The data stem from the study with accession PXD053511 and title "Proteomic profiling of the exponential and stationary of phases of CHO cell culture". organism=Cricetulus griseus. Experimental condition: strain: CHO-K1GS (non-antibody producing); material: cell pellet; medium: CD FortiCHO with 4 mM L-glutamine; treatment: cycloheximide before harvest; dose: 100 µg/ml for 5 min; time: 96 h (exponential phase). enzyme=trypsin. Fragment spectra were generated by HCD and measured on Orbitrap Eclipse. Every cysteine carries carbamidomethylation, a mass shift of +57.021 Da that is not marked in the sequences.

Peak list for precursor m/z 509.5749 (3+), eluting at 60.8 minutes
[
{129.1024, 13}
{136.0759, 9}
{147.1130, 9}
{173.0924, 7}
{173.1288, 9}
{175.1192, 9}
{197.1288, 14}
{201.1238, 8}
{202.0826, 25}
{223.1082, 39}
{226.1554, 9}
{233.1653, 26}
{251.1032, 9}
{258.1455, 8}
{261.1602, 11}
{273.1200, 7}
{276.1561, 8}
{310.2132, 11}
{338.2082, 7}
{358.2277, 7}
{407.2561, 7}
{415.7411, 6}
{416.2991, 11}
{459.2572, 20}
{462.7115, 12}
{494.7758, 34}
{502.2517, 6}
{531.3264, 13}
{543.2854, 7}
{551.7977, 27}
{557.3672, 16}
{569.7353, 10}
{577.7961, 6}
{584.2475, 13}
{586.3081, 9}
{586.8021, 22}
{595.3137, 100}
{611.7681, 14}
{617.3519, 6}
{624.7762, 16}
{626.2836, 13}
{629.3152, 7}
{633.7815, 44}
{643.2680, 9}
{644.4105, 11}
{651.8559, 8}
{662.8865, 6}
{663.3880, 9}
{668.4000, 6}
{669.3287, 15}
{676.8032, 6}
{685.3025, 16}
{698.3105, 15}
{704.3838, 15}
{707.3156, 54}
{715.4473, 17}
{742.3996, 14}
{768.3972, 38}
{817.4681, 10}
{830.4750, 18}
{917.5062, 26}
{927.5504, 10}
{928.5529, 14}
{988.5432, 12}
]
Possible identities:
* IFVGGLSPDTPEEK with a calcium ion in place of two protons (+37.947 Da); the site is not settled	0.40
Fragment matches:
129.1024  y1-18
147.1130  y1
233.1653  a2
258.1455  y2-18
261.1602  b2
276.1561  y2
502.2517  y4
584.2475  y11^2
624.7762  y12-18^2
633.7815  y12^2
698.3105  y13-18^2
707.3156  y13^2